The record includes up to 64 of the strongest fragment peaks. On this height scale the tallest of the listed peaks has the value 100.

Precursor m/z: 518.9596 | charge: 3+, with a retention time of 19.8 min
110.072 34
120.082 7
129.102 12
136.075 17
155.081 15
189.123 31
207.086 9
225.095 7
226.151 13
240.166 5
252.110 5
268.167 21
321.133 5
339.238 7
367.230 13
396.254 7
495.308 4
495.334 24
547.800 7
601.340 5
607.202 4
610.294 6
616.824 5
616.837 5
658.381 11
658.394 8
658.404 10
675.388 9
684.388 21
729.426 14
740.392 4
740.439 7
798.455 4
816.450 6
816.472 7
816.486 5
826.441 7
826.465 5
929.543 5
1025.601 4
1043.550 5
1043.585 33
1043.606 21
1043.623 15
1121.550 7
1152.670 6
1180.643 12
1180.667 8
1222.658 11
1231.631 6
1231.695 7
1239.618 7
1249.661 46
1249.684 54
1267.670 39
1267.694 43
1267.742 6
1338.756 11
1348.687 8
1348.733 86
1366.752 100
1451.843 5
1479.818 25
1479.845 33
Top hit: KPGIVYASLNHSVIG, probability 99%
Modifications: none
Chemical formula: C71H115N19O20
Calculated mass: 1553.8566 Da
Precursor mass error: +0.3 ppm
Backbone bonds with an ion: 12 of 14
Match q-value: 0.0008
Species: Homo sapiens
Order not shown by the fragments: K1-P2, G3-I4
Matched peaks:
y2	189.12
y8	826.44
b2	226.15
b4	396.25
b5	495.33
b6	658.39
b7	729.43
b8	816.47
b9	929.54
b10	1043.59
b11	1180.64
b12	1267.67
b13	1366.75
b14	1479.85
b14^2+	740.44
b8-H2O	798.46
b10-H2O	1025.60
b12-H2O	1249.66
b13-H2O	1348.73
a13	1338.76
a14	1451.84
internal PG	155.08
internal HS-H2O	207.09
internal HS	225.10
internal NH	252.11
internal PGI	268.17
internal PGIV	367.23
internal PGIVYA	601.34
imm H	110.07
imm Y	136.08

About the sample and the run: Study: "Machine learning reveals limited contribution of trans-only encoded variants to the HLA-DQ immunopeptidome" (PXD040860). Sample organism: Homo sapiens. A protease was not used on the sample before the peptides were measured. The instrument used was TripleTOF 5600.